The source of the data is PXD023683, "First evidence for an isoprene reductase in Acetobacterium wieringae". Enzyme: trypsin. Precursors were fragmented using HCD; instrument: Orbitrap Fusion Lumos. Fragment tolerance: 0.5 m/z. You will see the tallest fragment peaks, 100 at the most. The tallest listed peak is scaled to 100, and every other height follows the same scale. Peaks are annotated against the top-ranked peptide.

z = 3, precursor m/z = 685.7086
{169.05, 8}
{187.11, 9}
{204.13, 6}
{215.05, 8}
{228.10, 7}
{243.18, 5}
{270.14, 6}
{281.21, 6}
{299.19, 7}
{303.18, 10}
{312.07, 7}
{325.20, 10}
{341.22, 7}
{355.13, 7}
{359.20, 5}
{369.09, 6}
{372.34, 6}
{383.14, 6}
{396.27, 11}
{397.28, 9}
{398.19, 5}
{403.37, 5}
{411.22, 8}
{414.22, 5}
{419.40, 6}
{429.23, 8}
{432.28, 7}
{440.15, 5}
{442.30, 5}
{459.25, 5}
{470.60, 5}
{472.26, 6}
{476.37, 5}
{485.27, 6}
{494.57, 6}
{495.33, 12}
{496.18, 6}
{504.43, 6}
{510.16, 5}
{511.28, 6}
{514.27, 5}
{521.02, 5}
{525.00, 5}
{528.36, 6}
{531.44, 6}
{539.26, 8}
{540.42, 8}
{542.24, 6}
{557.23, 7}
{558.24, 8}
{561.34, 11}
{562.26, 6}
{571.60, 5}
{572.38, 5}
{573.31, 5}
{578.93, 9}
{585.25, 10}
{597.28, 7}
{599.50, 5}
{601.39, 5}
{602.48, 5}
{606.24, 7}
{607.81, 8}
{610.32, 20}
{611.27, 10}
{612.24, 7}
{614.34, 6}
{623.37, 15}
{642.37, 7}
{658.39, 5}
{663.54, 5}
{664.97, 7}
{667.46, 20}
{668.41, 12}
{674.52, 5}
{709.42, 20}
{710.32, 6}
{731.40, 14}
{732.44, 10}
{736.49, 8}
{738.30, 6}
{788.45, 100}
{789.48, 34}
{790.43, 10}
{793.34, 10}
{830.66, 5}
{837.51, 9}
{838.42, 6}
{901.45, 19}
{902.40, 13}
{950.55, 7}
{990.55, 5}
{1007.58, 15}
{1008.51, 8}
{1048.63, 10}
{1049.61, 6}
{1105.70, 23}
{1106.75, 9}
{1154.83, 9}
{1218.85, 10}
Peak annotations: 204.13 y2, 303.18 y3, 432.28 y4, 561.34 y5, 731.40 y7, 788.45 y8, 901.45 y9, 1048.63 y10, 525.00 y10++, 1105.70 y11, 1218.85 y12, 215.05 b2, 411.22 b4, 539.26 b5, 610.32 b6, 709.42 b7, 837.51 b8, 950.55 b9, 1007.58 b10, 414.22 y4-H2O, 495.33 b10-H2O++, 187.11 a2 or y2-NH3, 611.27 b6 iso1, 710.32 b7 iso1, 789.48 y8 iso1, 838.42 b8 iso1, 902.40 y9 iso1, 1008.51 b10 iso1, 1049.61 y10 iso1, 1106.75 y11 iso1
Rank 1: VDPVQAVQLGFIGGIEEVGK
Estimated probability: 99%
Modified residues: none
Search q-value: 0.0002
Order not shown by the fragments: V1-D2, P3-V4, G14-I15, G19-K20